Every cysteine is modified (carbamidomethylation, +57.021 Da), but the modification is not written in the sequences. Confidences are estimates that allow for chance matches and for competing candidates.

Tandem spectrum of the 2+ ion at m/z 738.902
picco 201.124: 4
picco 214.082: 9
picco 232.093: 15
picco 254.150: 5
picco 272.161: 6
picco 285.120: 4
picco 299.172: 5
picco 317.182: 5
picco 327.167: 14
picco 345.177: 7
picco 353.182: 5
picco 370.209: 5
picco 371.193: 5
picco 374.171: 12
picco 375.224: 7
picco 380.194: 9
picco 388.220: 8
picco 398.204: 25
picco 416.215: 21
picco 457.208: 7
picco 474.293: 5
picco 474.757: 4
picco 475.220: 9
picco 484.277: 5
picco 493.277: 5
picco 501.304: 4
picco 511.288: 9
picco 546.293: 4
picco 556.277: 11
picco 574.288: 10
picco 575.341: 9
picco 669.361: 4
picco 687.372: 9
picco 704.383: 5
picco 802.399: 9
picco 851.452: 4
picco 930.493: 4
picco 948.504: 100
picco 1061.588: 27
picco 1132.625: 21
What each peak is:
201.124 int(SL)
214.082 b3-H2O
232.093 b3
254.150 int(SLA-H2O)
272.161 int(SLA)
317.182 a4
327.167 b4-H2O
345.177 b4
374.171 int(PFE)
375.224 y3
388.220 a5
398.204 b5-H2O
416.215 b5
474.293 y4
474.757 y8++
475.220 int(PFET)
511.288 b6-H2O
574.288 int(PFETV)
575.341 y5
687.372 int(PFETVL)
704.383 y6
851.452 y7
930.493 y8-H2O
948.504 y8
1061.588 y9
1132.625 y10
Peptide candidates:
#1 SGSLALPFETVLDK, secure
Formula: C67H109N15O22; Bond coverage: 9 of 13; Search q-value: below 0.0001; Neutral mass: 1475.789 Da

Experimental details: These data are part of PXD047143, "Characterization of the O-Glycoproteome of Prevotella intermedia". organism=Prevotella intermedia ATCC 25611 = DSM 20706. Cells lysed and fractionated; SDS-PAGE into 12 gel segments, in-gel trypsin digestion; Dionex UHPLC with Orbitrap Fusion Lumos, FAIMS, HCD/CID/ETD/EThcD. Experimental condition: strain: ATCC 25611. Digested with trypsin. The mass spectrometer used for acquisition was Orbitrap Fusion Lumos.